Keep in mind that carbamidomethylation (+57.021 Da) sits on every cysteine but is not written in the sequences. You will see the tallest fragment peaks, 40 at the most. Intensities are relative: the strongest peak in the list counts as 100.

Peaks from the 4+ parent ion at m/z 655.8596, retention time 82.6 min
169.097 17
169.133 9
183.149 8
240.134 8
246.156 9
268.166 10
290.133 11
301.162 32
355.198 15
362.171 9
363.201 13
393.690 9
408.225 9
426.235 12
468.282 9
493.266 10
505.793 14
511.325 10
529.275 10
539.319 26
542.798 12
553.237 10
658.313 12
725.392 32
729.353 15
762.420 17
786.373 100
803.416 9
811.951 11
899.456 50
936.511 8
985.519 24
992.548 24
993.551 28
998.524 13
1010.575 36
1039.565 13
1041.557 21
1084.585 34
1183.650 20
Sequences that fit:
  APVSALPLAPNHLGGGAVVLGAESHASK: highly likely
Molecular formula: C116H190N34O35
Calculated mass: 2619.4133 Da
Mass error: -1.5 ppm
Bonds covered: 12 of 27
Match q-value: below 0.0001
From protein: Syntaxin-5 (STX5, Q13190)
Residues: 214-241
Species: Homo sapiens
Precursor neutral mass: 2619.409 Da
Order taken from the database: A1-P2, P7-A17, S24-K28
Fragment annotation: 169.10 b2; 268.17 b3; 355.20 b4; 393.69 y8++; 408.23 b5-H2O; 426.24 b5; 468.28 int PVSAL; 511.33 a6; 529.28 y5; 539.32 b6; 658.31 y6; 729.35 y7; 762.42 b17++; 786.37 y8; 811.95 b18++; 899.46 y9; 998.52 y10; 1041.56 y22++

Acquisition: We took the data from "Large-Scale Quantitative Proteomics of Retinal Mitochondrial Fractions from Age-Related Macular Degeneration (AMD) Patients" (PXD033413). Sampled organism(s): Homo sapiens. Sample conditions: material: retinal pigment epithelium, organelle-enriched fraction; clinical group: early AMD (Minnesota Grading System stage 2). Digest: trypsin. Source instrument: Orbitrap Fusion Lumos.